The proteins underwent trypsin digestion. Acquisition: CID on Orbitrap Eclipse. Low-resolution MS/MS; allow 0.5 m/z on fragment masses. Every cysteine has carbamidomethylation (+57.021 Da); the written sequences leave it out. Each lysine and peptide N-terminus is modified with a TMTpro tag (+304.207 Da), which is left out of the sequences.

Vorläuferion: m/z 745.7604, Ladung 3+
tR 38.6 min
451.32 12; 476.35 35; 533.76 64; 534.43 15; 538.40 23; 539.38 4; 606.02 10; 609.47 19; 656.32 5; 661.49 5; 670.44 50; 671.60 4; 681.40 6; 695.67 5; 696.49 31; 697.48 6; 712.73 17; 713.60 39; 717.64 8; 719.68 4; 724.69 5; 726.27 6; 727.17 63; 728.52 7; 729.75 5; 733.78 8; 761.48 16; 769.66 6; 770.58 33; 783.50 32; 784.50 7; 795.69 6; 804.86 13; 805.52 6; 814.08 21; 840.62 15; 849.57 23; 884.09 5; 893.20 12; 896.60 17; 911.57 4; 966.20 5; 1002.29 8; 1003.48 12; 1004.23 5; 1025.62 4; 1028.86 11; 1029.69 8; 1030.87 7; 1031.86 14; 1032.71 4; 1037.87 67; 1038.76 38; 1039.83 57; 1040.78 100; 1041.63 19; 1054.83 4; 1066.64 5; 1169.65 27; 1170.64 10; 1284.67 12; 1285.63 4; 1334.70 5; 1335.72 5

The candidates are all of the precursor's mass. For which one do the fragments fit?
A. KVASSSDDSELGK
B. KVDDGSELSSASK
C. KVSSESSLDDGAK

Answer: B
Matched b and y fragment ions: 4 for A, 19 for B and 3 for C.

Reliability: confident
Peak labels: y1+ = 451.32, b3++ = 476.35, b4++ = 533.76, y2+ = 538.40, y2+ 13C = 539.38, b6++ = 606.02, y3+ = 609.47, b7-H2O++ = 661.49, b7++ = 670.44, y4+ = 696.49, y4+ 13C = 697.48, b8++ = 727.17, b9-H2O++ = 761.48, b9++ = 770.58, y5+ = 783.50, y5+ 13C = 784.50, b10++ = 814.08, b11-H2O++ = 840.62, b11++ = 849.57, b12-H2O++ = 884.09, b12++ = 893.20, y6+ = 896.60, y7+ = 1025.62, b4+ = 1066.64, y9+ = 1169.65, y9+ 13C = 1170.64, y10+ = 1284.67, y10+ 13C = 1285.63